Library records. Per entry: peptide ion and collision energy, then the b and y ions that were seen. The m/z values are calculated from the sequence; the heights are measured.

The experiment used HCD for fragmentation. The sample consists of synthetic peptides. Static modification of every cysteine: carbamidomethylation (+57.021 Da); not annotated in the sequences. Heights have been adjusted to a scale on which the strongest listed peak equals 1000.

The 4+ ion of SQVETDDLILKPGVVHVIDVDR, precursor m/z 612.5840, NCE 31
175.119	140 y(1)
216.098	1000 b(2)
315.166	100 b(3)
389.214	150 y(3)
427.230	200 y(7)^2+
444.209	20 b(4)
476.764	50 y(8)^2+
504.241	90 y(4)
520.647	20 y(14)^3+
554.809	20 y(10)^2+
558.342	30 y(15)^3+
596.684	50 y(16)^3+
603.336	690 y(11)^2+
617.325	340 y(5)
635.026	70 y(17)^3+
667.383	300 y(12)^2+
668.709	240 y(18)^3+
711.723	210 y(19)^3+
716.394	260 y(6)
723.925	250 y(13)^2+
744.746	200 y(20)^3+
780.467	150 y(14)^2+
837.009	60 y(15)^2+
853.453	130 y(7)
894.523	50 y(16)^2+
952.036	70 y(17)^2+
952.521	110 y(8)
1002.560	120 y(18)^2+
1067.081	20 y(19)^2+
1108.611	20 y(10)
1205.664	250 y(11)
1333.759	20 y(12)
1446.843	10 y(13)

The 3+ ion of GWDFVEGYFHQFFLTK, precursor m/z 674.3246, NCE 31
147.113	160 y(1)
244.108	1000 b(2)
248.160	380 y(2)
359.135	460 b(3)
361.245	190 y(3)
460.753	100 y(7)^2+
506.203	20 b(4)
508.313	100 y(4)
534.287	80 y(8)^2+
605.272	40 b(5)
615.819	40 y(9)^2+
644.330	350 y(10)^2+
655.381	110 y(5)
708.851	440 y(11)^2+
758.385	410 y(12)^2+
783.440	160 y(6)
831.919	260 y(13)^2+
889.433	560 y(14)^2+
920.499	290 y(7)
1067.567	220 y(8)
1230.631	50 y(9)
1287.652	180 y(10)
1416.695	170 y(11)

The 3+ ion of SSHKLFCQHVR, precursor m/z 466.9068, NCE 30
175.071	126 b(2)
175.119	563 y(1)
206.127	92 y(3)^2+
274.187	322 y(2)
312.130	126 b(3)
350.171	172 y(5)^2+
411.246	713 y(3)
423.706	264 y(6)^2+
440.225	80 b(4)
480.248	379 y(7)^2+
539.305	299 y(4)
544.295	1000 y(8)^2+
553.309	69 b(5)
563.267	80 b(9)^2+
612.825	437 y(9)^2+
656.341	69 y(10)^2+
699.336	391 y(5)
846.404	264 y(6)
959.488	310 y(7)